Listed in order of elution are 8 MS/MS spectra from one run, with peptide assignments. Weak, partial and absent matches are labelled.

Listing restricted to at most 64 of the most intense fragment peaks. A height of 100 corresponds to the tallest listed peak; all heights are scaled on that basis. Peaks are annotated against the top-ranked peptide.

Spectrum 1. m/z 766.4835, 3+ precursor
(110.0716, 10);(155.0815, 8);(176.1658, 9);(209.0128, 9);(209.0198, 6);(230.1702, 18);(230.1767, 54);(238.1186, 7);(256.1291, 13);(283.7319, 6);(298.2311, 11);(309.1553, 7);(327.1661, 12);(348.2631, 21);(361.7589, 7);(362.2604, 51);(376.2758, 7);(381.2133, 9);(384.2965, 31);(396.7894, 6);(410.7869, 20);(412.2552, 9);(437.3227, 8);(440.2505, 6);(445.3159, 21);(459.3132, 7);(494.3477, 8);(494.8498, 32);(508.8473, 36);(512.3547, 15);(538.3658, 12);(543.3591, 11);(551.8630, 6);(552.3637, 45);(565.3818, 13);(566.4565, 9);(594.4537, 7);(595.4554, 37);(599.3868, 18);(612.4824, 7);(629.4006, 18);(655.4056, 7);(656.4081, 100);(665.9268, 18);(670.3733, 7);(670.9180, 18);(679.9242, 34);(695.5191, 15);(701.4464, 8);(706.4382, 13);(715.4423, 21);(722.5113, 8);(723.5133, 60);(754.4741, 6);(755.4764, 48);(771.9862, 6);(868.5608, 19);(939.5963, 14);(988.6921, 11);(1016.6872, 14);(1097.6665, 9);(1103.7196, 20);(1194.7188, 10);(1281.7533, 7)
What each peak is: nothing assigned
Assignment: unassigned

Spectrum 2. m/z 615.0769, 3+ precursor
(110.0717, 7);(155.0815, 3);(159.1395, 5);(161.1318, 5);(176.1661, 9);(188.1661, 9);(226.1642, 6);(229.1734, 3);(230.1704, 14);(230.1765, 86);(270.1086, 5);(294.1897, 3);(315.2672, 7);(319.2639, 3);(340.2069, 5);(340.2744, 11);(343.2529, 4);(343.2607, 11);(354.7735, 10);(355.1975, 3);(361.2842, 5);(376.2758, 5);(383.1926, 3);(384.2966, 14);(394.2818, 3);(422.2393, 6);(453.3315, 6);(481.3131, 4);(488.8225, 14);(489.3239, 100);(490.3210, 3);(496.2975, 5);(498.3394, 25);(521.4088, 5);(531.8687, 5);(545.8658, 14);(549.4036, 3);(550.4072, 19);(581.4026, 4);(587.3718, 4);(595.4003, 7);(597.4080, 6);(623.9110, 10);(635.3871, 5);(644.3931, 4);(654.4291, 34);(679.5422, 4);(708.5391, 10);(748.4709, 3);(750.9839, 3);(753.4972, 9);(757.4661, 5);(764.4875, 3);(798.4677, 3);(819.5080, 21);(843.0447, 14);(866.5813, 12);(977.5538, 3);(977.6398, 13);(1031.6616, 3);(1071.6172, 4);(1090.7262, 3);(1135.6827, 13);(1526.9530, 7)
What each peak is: nothing assigned
Assignment: none found

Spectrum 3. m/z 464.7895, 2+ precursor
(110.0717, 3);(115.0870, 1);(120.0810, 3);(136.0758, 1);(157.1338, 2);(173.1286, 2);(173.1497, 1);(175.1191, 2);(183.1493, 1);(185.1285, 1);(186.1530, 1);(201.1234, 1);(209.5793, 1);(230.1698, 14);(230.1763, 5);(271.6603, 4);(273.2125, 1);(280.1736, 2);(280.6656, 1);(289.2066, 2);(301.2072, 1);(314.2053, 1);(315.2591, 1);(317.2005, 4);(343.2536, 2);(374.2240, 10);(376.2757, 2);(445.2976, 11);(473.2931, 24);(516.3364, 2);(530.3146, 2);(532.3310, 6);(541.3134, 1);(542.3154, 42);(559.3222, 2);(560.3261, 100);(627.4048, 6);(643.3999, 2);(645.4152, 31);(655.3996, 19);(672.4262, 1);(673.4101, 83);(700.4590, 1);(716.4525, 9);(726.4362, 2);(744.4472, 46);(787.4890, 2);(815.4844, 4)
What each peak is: nothing assigned
Assignment: no confident match

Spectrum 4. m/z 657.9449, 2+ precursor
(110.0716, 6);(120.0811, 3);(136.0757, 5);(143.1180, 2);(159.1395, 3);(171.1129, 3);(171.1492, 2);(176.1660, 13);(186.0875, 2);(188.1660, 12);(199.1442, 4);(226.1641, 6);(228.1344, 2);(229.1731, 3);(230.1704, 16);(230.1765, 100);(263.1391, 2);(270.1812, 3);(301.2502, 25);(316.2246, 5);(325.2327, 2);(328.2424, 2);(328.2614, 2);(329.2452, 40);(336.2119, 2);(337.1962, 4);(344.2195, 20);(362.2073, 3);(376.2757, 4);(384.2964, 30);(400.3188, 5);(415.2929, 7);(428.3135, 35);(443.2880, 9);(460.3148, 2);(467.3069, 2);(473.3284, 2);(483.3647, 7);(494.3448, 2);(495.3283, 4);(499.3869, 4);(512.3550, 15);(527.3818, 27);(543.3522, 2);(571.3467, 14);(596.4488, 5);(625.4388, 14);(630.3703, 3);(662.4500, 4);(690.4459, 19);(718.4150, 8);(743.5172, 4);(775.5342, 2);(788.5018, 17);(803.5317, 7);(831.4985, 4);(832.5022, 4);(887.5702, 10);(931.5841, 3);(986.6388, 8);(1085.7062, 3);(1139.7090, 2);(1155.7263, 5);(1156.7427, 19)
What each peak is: nothing assigned
Assignment: not identified

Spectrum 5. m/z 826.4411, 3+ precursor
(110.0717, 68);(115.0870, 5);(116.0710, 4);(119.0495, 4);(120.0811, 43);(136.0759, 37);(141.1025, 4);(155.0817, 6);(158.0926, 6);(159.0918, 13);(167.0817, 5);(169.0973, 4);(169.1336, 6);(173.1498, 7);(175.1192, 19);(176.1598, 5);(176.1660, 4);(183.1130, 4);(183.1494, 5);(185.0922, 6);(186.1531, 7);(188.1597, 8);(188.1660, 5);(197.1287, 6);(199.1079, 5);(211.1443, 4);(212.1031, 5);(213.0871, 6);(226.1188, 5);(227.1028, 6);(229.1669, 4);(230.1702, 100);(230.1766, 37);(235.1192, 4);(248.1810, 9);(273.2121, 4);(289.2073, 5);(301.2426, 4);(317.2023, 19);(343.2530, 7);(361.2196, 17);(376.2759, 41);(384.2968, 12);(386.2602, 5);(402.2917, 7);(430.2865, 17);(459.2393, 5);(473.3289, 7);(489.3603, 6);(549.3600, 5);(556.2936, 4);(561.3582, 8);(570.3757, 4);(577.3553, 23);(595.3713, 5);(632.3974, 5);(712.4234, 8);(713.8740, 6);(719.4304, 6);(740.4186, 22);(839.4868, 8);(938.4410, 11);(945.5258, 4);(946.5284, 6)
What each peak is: 175.1192 (y1 +R), 361.2196 (y3 +VS), 938.4410 (y8), 713.8740 (y10 2+ +MK[+229.1629]), 317.2023 (b1 +[+229.1629]-S), 430.2865 (b2 +I), 577.3553 (b3 +F), 740.4186 (b4 +Y), 839.4868 (b5 +V), 158.0926 (y1-NH3), 289.2073 (a1), 402.2917 (a2), 549.3600 (a3), 712.4234 (a4), 120.0811 (immonium F), 136.0759 (immonium Y), 230.1702 (cleaved tag)
Assignment: [+229.1629]-SIFYVPDMK[+229.1629]PSMFDVSR (80%)

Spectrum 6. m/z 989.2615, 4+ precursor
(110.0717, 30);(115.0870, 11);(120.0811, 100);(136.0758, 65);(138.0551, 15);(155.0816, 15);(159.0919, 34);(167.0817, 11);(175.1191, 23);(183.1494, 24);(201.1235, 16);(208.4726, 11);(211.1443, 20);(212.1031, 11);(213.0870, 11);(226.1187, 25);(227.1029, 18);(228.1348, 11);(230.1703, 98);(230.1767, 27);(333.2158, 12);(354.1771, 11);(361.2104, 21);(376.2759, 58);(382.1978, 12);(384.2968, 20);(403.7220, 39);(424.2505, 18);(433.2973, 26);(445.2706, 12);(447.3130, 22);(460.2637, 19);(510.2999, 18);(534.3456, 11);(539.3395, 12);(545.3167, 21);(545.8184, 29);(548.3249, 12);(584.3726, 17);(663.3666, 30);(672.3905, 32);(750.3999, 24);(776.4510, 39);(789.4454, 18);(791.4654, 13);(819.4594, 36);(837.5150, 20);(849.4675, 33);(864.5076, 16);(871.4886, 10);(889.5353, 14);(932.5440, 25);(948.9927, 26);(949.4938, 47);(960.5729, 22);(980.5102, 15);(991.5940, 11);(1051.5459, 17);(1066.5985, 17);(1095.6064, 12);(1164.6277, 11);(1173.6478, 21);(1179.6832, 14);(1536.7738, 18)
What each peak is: nothing assigned
Assignment: no peptide assigned

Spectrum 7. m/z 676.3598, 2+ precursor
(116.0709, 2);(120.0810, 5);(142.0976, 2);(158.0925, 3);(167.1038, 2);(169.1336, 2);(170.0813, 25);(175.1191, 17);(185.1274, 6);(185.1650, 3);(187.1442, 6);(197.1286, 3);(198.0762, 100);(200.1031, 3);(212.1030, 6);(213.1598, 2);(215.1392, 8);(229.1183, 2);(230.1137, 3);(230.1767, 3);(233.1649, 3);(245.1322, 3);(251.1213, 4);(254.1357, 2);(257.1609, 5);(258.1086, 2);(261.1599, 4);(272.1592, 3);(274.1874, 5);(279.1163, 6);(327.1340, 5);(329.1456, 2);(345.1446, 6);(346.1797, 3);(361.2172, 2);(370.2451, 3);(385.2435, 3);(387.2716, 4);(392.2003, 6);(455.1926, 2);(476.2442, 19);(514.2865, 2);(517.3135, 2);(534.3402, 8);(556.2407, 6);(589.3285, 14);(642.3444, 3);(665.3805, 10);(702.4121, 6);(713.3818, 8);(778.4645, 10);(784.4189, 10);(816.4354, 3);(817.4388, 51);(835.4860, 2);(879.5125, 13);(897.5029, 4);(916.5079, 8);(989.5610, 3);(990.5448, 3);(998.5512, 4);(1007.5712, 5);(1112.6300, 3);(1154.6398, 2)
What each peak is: nothing assigned
Assignment: no peptide assigned

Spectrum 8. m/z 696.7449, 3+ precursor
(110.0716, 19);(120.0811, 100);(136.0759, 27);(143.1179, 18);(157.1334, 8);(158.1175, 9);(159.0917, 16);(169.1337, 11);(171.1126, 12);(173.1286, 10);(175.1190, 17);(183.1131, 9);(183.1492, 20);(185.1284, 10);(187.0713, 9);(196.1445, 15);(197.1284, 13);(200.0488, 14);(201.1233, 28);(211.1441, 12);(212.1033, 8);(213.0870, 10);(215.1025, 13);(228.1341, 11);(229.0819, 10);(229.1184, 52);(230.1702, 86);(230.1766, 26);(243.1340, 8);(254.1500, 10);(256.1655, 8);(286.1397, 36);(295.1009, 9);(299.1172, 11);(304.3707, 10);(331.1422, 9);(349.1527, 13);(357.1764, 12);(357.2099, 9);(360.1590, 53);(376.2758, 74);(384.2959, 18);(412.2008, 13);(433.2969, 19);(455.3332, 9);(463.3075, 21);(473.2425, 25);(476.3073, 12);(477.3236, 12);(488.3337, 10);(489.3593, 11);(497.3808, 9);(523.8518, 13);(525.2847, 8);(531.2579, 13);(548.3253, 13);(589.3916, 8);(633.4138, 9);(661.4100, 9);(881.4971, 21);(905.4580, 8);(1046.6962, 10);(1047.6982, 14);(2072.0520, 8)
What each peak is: nothing assigned
Assignment: unidentified

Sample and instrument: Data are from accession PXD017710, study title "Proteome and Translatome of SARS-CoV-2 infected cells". The sample was taken from Homo sapiens. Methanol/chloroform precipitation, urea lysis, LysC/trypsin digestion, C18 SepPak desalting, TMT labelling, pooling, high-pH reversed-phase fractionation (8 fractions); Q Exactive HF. Conditions of this sample: run type: fraction series; material: cells; fraction: 7. For digestion, trypsin was used. Spectra were acquired by HCD fragmentation; the instrument was Q Exactive HF.